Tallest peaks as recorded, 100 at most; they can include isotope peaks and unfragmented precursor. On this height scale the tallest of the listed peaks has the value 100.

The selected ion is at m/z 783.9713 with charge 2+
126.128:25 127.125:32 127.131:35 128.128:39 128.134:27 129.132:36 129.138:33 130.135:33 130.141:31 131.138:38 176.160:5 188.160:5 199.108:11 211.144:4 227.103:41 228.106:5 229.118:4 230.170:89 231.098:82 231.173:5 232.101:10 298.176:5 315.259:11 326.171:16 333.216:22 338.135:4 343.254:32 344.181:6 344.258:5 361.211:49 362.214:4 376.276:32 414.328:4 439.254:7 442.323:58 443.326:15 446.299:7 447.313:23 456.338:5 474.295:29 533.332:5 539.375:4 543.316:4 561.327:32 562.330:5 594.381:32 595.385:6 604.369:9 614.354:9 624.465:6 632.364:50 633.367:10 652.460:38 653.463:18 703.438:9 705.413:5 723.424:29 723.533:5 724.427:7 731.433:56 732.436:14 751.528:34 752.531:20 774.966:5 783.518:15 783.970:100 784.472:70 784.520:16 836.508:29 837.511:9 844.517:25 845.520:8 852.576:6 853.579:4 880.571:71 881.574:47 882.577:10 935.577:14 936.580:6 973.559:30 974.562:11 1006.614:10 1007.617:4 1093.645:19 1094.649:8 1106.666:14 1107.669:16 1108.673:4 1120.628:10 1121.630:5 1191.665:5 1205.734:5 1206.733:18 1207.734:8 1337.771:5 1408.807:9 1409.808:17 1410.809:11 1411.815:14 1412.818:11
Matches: {"[TMT6plex]-MLSAVIEFAK[TMT6plex]": 0.99}
Modifications: a TMT 6/10/11-plex tag on the N-terminus and a TMT 6/10/11-plex tag on K10
Calculated mass: 1565.9257 Da
Error: +1.5 ppm
Explained intensity: 63%
Bond coverage: 9 of 9
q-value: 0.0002
Protein: Acetylcholinesterase (Ace, P07140)
Protein positions: 547-556
Order not fixed by the main ion series: none
Peak labels:
376.276,y1
447.313,y2
594.381,y3
723.424,y4
836.508,y5
935.577,y6
1006.614,y7
1093.645,y8
1206.733,y9
361.211,b1
474.295,b2
561.327,b3
632.364,b4
731.433,b5
844.517,b6
973.559,b7
1120.628,b8
1191.665,b9
705.413,y4-H2O
543.316,b3-H2O
614.354,b4-H2O
333.216,a1
446.299,a2
533.332,a3
604.369,a4
703.438,a5
774.966,precursor-H2O^2
783.970,precursor^2
230.170,tag ion
126.128,reporter
127.125,reporter
127.131,reporter
128.128,reporter
128.134,reporter
129.132,reporter
129.138,reporter
130.135,reporter
130.141,reporter
131.138,reporter
231.173,tag ion 13C
362.214,b1 13C
562.330,b3 13C
595.385,y3 13C
633.367,b4 13C
724.427,y4 13C
732.436,b5 13C
784.472,precursor^2 13C
837.511,y5 13C
845.520,b6 13C
936.580,y6 13C
974.562,b7 13C
1007.617,y7 13C
1094.649,y8 13C
1121.630,b8 13C
1207.734,y9 13C

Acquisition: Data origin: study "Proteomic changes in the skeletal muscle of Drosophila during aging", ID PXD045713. The sample under study is from Drosophila melanogaster. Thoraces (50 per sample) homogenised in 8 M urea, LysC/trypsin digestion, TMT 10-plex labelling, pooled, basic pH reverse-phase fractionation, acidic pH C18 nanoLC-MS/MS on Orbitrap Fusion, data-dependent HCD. The protease here was trypsin. MS/MS on Orbitrap Fusion, fragmentation by HCD.